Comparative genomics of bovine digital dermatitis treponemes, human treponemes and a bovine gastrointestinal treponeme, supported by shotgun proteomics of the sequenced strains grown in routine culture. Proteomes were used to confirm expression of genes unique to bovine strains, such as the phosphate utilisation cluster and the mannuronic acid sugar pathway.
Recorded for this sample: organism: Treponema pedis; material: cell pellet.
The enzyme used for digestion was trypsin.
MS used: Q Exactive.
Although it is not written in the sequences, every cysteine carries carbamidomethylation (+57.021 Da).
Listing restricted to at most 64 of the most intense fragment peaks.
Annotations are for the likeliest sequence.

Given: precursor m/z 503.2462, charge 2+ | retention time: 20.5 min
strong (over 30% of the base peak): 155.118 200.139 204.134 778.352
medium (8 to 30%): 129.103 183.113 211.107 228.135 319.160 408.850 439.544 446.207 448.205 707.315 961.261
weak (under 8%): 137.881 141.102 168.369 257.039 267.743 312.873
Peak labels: y2 +GK 204.134; y3 +D 319.160; y4 +E 448.205; y7 +SAT 707.315; y8 +A 778.352; b2 +NL 228.135; y1-H2O 129.103; b2-NH3 211.107; a2 200.139
Putative IDs:
#1 NLASATEDGK | very high
Mods: none
Precursor error: +0.4 ppm
Matched intensity: 65%
Bonds covered: 5 of 9
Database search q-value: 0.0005
Residues the ladder does not order: N1-L2, S4-T6, G9-K10